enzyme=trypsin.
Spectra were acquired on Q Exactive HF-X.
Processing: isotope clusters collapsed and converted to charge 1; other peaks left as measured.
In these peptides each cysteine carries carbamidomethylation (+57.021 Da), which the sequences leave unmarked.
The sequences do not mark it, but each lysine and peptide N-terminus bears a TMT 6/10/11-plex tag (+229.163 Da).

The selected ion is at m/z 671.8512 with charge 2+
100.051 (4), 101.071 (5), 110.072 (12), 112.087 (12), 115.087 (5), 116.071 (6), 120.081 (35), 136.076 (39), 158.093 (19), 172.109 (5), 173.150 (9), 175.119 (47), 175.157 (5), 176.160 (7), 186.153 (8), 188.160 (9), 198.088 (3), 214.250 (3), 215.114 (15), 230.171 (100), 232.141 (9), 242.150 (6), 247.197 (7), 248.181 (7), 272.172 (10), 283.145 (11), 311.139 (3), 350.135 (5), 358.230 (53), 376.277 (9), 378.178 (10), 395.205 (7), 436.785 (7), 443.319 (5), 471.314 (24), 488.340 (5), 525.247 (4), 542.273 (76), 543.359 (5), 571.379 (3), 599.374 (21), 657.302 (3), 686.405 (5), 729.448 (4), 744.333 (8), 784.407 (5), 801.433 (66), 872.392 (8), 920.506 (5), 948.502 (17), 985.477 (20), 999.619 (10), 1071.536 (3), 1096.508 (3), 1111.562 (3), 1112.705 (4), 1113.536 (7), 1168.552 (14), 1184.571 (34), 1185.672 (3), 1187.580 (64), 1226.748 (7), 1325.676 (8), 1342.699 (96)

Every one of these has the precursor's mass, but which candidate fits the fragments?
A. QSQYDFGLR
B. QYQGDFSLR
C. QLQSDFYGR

C
A count of matched b and y ions gives 3 for A, 3 for B and 15 for C.

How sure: high, 99%
Peak assignments:
101.071 Imm-Q
112.087 Imm-R-NH3
120.081 Imm-F
136.076 Imm-Y
158.093 y1-NH3
175.119 y1
215.114 y2-NH3
230.171 intact tag
232.141 y2
242.150 int LQ
283.145 int FY-CO
311.139 int FY
350.135 int SDF
358.230 b1
378.178 y3-NH3
395.205 y3
443.319 a2
471.314 b2
525.247 y4-NH3
542.273 y4
571.379 a3
599.374 b3
657.302 y5
686.405 b4
744.333 y6
784.407 b5-NH3
801.433 b5
872.392 y7
920.506 a6
948.502 b6
985.477 y8
1111.562 b7
1342.699 parent